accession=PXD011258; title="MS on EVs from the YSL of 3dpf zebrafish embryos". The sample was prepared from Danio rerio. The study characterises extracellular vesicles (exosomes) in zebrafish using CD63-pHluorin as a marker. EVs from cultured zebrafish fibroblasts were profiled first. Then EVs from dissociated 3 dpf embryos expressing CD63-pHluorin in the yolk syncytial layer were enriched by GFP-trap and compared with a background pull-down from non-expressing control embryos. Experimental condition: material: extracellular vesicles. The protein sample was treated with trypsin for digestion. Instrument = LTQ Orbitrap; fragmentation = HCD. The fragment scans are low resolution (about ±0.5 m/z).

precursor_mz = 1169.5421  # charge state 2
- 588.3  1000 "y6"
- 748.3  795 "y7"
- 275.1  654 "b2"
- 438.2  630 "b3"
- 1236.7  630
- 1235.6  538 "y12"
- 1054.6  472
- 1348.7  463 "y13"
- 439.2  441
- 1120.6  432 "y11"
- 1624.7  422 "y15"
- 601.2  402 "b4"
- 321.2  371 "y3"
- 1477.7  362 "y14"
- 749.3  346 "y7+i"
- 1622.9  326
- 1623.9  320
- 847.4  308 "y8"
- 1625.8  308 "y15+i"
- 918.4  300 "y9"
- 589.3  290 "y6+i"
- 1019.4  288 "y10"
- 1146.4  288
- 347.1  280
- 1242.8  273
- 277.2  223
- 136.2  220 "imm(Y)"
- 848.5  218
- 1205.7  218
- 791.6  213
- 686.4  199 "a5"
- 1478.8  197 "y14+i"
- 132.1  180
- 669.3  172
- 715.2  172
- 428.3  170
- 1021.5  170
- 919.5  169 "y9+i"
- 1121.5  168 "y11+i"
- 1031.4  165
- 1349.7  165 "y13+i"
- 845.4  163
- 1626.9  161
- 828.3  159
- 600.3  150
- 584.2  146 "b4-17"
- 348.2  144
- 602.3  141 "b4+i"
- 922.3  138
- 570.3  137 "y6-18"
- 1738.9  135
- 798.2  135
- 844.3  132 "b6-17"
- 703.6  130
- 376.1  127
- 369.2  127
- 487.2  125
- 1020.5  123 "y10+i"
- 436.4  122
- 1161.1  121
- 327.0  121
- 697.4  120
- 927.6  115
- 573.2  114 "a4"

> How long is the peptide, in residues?
Peptide length = 20 residues.

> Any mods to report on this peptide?
Yes (carbamidomethylation on C2 and carbamidomethylation on C14).

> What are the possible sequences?
NC[Carbamidomethyl]YYLFELDTTAVC[Carbamidomethyl]PAVSSK (almost certain)